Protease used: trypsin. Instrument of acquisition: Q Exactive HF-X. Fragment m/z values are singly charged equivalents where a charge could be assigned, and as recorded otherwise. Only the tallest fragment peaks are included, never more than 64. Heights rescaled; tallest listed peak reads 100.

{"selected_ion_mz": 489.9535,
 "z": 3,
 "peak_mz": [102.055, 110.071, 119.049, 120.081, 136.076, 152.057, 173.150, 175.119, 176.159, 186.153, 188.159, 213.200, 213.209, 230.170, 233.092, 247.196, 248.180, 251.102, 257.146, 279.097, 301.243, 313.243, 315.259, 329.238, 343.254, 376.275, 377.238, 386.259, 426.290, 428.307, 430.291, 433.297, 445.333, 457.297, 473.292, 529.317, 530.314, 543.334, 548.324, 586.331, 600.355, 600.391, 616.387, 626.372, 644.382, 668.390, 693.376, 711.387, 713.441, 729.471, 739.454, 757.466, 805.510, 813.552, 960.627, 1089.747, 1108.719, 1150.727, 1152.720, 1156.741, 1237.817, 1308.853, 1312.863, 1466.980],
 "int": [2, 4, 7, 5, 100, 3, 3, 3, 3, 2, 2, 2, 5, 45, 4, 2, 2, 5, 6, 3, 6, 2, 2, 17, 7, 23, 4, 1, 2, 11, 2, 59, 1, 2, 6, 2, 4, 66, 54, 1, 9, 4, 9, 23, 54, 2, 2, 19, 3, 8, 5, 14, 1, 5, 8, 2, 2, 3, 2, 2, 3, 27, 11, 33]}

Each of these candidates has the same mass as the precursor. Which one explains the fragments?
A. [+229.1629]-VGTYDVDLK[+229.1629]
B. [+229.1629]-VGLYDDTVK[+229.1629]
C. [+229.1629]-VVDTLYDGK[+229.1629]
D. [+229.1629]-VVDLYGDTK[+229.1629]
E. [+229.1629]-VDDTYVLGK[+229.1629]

C, sequence [+229.1629]-VVDTLYDGK[+229.1629].

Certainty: near certain
Fragment annotation: imm Y 136.076, intact tag 230.170, internal YD-CO 251.102, internal YD 279.097, a1 301.243, b1 329.238, y1 376.275, b2 428.307, y2 433.297, y3-H2O 530.314, b3 543.334, y3 548.324, a4 616.387, b4-H2O 626.372, b4 644.382, y4-H2O 693.376, y4 711.387, a5 729.471, b5-H2O 739.454, b5 757.466